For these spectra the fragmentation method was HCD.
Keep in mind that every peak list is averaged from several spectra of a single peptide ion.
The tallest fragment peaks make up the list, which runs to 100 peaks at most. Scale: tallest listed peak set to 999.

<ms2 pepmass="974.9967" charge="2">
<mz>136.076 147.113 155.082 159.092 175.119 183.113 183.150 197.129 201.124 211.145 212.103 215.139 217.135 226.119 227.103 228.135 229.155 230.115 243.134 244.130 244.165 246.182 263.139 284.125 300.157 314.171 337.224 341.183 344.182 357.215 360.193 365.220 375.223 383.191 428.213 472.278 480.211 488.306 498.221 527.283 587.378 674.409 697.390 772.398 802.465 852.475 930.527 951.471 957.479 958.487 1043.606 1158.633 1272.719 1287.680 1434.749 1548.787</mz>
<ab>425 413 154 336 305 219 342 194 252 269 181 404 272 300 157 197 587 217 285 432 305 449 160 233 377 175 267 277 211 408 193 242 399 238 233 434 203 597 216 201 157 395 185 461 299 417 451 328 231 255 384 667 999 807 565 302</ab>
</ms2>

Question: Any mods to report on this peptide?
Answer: No, there is none to report.

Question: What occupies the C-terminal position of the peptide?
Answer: K, lysine.

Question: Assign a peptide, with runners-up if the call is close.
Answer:
* IDATNFEDIQQSVIEVK 0.99

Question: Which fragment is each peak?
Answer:
| m/z | ion |
|---|---|
| 1287.680 | y(11) |
| 1158.633 | y(10) |
| 488.306 | y(4) |
| 229.155 | y(2)-17 |
| 1434.749 | y(12) |
| 930.527 | y(8) |
| 246.182 | y(2) |
| 147.113 | y(1) |
| 357.215 | y(3)-18 |
| 215.139 | IE-28 internal |
| 375.223 | y(3) |
| 674.409 | y(6) |
| 1043.606 | y(9) |
| 300.157 | b(3) |
| 1548.787 | y(13) |
| 802.465 | y(7) |
| 243.134 | IE internal |
| 201.124 | a(2) |
| 383.191 | b(4)-18 |
| 498.221 | b(5)-17 |
| 587.378 | y(5) |

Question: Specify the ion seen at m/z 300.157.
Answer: At m/z 300.157 the ion is b(3), which denotes the first 3 residues (IDA), charge 1+.